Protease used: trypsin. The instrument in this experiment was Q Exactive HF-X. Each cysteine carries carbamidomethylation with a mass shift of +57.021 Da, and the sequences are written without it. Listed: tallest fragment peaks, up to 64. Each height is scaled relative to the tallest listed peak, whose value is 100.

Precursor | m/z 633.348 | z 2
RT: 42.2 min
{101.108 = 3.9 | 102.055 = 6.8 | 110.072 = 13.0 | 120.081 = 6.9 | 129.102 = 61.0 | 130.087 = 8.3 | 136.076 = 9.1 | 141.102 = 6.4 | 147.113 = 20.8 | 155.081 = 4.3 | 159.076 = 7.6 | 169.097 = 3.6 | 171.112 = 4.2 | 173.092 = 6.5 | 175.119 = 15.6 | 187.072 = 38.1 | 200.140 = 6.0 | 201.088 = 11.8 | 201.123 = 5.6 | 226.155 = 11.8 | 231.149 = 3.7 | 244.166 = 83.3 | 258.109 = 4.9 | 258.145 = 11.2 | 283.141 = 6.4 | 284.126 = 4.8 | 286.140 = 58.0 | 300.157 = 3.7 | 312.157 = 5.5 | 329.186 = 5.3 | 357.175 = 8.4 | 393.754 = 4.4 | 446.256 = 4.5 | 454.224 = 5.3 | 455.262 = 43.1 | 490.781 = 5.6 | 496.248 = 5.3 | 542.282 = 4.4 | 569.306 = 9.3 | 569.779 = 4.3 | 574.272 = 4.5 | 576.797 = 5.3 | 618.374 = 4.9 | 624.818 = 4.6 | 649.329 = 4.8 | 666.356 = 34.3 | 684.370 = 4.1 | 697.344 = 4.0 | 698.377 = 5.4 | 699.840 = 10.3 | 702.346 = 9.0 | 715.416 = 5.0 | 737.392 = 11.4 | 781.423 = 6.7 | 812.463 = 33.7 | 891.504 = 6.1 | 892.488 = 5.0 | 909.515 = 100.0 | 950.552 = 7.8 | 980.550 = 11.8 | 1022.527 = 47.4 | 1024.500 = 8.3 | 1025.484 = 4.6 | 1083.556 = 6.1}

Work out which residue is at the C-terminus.
Lysine (K)

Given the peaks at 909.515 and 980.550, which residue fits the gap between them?
The residue mass of alanine (A) is 71.037, which matches the gap of 71.035.

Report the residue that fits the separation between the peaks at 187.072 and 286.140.
The two peaks differ by 99.068; this matches valine (V), residue mass 99.068.

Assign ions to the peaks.
147.113 is y1, 244.166 is y2, 715.416 is y6, 812.463 is y7, 909.515 is y8, 455.262 is y8^2+, 980.550 is y9, 490.781 is y9^2+, 187.072 is b2, 286.140 is b3, 357.175 is b4, 1022.527 is b10, 129.102 is y1-18, 130.087 is y1-17, 226.155 is y2-18, 698.377 is y6-17, 891.504 is y8-18, 892.488 is y8-17, 446.256 is y8-18^2+, 159.076 is a2, 258.145 is a3, 141.102 is internal AP-28, 169.097 is internal AP, 171.112 is internal VA, 201.123 is internal TV, 300.157 is internal EVA, 569.306 is internal PTVRD, 666.356 is internal PPTVRD, 101.108 is Imm-K, 102.055 is Imm-E

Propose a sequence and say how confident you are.
GEVAPPTVRDPK (prob. 99%)